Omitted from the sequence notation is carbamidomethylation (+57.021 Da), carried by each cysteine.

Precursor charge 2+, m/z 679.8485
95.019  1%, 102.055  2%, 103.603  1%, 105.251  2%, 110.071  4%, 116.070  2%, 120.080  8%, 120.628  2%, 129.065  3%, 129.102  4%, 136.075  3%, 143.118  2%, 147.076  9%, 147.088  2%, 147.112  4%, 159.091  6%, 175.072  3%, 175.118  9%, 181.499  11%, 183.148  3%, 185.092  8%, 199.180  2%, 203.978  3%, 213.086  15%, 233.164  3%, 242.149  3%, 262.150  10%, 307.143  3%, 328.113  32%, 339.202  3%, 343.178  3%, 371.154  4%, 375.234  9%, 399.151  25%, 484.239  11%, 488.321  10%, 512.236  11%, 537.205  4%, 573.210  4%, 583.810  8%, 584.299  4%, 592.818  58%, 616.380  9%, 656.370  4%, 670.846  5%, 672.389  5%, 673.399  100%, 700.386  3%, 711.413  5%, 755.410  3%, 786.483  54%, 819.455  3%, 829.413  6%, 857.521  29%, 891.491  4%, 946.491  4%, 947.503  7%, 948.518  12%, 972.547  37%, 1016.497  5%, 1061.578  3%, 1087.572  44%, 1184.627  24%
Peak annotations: 673.399 is y6, 592.818 is y11++, 786.483 is y7, 1087.572 is y10, 972.547 is y9, 328.113 is internal PDD, 857.521 is y8, 399.151 is internal PDDA, 1184.627 is y11, 213.086 is internal PD, 512.236 is internal PDDAL, 262.150 is y2, 488.321 is y4, 147.076 is a2, 616.380 is y5, 375.234 is y3, 175.118 is y1, 185.092 is internal SP, 583.810 is y11-H2O++, 670.846 is p-H2O++, 584.299 is y11-NH3++, 656.370 is y6-NH3, 573.210 is b6, 175.072 is b2, 242.149 is internal QL
Best match: SSPDDALGQLLSR (99%)
Modified residues: none
Elemental formula: C56H95N17O22
Calculated monoisotopic mass: 1357.6838 Da
Mass error: -1.0 ppm
Bonds covered: 11 of 12
Protein match: AP2 domain transcription factor AP2XI-2 (AP2XI2, A0A125YJB8)
Position in protein: 1357-1369
Organism: Toxoplasma gondii
Residues whose order the peaks leave open: none

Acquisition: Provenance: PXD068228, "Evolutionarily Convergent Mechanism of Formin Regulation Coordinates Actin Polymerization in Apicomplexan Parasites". Material from Toxoplasma gondii ME49 was analysed. The digest was prepared with trypsin. The instrument was Orbitrap Eclipse.